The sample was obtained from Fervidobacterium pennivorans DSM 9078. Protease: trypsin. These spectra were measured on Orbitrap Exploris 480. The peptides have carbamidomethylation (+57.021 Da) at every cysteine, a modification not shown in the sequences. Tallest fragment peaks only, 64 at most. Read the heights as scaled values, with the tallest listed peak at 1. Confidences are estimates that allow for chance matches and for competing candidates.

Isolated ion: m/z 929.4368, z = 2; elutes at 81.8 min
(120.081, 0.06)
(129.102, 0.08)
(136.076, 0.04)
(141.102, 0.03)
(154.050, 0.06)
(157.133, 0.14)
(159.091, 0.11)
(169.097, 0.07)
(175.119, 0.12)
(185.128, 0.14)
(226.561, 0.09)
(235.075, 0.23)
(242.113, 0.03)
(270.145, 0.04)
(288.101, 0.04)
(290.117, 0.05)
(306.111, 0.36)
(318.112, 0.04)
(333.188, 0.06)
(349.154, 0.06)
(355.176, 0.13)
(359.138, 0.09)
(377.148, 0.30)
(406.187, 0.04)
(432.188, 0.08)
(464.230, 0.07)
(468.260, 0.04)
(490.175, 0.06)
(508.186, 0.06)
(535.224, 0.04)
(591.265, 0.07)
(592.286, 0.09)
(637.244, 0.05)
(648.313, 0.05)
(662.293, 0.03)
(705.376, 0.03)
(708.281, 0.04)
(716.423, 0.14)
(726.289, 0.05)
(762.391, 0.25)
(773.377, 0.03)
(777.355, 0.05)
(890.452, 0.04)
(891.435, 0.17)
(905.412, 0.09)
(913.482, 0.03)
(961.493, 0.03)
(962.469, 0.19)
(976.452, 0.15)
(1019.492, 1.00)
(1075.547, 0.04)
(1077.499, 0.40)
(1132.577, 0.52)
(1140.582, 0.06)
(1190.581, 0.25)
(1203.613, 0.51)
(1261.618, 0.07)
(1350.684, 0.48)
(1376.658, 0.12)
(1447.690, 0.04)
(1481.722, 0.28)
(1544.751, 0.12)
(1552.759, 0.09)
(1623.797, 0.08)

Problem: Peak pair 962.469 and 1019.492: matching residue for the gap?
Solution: That is a gap of 57.023, so it matches glycine (G) (residue mass 57.021).

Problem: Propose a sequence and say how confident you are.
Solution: {"SM[Oxidation]AAMFALGAEGIQMGTR": "high, 99%"}

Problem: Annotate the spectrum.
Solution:
imm(F) 120.081
int. AL-CO 157.133
y1+ 175.119
int. AL 185.128
b2+ 235.075
b3-CH4SO+ 242.113
b3-H2O+ 288.101
int. M[Oxidation]AA 290.117
b3+ 306.111
y3+ 333.188
a4+ 349.154
b4-H2O+ 359.138
b4+ 377.148
y4+ 464.230
b5-H2O+ 490.175
b5+ 508.186
y5+ 592.286
b6-H2O+ 637.244
b7-CH4SO+ 662.293
y6+ 705.376
b7-H2O+ 708.281
b7+ 726.289
y7+ 762.391
y8+ 891.435
y9+ 962.469
y10+ 1019.492
y11+ 1132.577
y12+ 1203.613
y13+ 1350.684
y14+ 1481.722
y15+ 1552.759
y16+ 1623.797

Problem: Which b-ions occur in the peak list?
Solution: b2, b3, b4, b5 and b7.

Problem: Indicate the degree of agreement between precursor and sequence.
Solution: The theoretical value, m/z 929.4364, yields a relative error of +0.4 ppm.

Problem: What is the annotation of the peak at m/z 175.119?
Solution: Identity of m/z 175.119: y1+ - the last residue (R), charge 1+.

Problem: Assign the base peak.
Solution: mz=1019.492; ion=y10+; description=the last 10 residues (GAEGIQMGTR), charge 1+